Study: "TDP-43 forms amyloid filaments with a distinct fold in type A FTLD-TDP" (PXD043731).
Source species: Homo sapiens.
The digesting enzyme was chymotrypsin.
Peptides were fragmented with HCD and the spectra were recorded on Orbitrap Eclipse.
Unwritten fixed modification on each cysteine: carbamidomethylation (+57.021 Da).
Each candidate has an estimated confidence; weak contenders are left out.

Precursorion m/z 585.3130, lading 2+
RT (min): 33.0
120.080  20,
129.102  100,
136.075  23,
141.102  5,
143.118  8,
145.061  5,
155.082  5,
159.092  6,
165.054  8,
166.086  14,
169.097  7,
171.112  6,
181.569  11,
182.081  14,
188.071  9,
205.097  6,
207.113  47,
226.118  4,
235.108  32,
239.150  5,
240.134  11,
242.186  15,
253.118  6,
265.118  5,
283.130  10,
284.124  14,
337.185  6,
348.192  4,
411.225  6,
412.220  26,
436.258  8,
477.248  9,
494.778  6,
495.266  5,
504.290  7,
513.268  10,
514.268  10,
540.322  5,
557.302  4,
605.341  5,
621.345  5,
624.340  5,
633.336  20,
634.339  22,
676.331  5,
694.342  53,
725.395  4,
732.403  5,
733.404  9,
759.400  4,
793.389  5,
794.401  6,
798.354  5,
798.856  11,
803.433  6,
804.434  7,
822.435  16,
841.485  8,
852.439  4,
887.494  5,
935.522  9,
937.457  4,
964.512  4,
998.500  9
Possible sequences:
  SFLKPGEKTY (0.99)
Mods: none
Formula: C55H84N12O16
Calculated mass: 1168.6128 Da
Precursor mass error: -1.2 ppm
Bonds covered: 6 of 9
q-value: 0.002
Source protein: Paraspeckle component 1 (PSPC1, Q8WXF1)
Termini: one end was not made by the enzyme
Order not shown by the fragments: S1-F2, P5-E7
Matched peaks:
- imm(F), 120.080
- imm(Y), 136.075
- y_1, 182.081
- a_2, 207.113
- b_2, 235.108
- y_2-H2O, 265.118
- y_2, 283.130
- internal PGE, 284.124
- b_3, 348.192
- y_3, 411.225
- internal KPGE, 412.220
- b_9++, 494.778
- internal PGEKT, 513.268
- y_6-H2O, 676.331
- y_6, 694.342
- b_7, 759.400
- y_7-H2O, 804.434
- y_7, 822.435
- b_8, 887.494
- y_8, 935.522